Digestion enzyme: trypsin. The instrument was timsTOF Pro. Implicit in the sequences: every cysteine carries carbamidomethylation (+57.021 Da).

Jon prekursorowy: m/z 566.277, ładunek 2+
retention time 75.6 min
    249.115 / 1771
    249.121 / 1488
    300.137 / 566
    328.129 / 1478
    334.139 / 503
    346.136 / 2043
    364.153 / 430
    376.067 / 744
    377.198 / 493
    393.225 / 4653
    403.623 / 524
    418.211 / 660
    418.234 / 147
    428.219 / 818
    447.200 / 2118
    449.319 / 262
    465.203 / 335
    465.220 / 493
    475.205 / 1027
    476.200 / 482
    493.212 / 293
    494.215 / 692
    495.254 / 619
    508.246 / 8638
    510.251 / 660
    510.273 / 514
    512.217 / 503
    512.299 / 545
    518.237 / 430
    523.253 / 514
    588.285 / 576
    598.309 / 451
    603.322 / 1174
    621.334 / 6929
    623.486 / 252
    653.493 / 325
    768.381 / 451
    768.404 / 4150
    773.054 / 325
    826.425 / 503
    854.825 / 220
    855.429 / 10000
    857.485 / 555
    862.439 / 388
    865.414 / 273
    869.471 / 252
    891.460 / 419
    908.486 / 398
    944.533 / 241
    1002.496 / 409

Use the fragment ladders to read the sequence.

Given a precursor m/z of 566.277 and a charge of 2+, the neutral mass equals 1130.539 Da.

The y series is read from the C-terminus and starts from water plus a proton (19.018):
y? 393.225: +374.207 = residues not identified by this step
y? 508.246: +115.021 = D
y? 621.334: +113.088 = L/I
y? 768.404: +147.070 = F
y? 855.429: +87.025 = S
y? 1002.496: +147.067 = F
Going from the last y ion to the whole peptide (MH+): 129.05 = E

Together the steps give EFSFLD(374.207 Da), with each open stretch written as its mass. L is written for L/I.

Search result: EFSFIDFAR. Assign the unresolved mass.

374.207 = FAR (calculated 374.207)
Whole peptide: calculated 1130.540 Da, measured 1130.539.

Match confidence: very high
Peak identities:
m/z 393.225: y3 +FAR
m/z 508.246: y4 +D
m/z 621.334: y5 +I
m/z 768.404: y6 +F
m/z 855.429: y7 +S
m/z 428.219: y7^2+
m/z 1002.496: y8 +F
m/z 364.153: b3 +EFS
m/z 603.322: y5-18
m/z 346.136: b3-18
m/z 493.212: b4-18
m/z 249.121: a2
m/z 334.139: internal DFA
m/z 495.254: internal FSFI
m/z 523.253: internal FIDF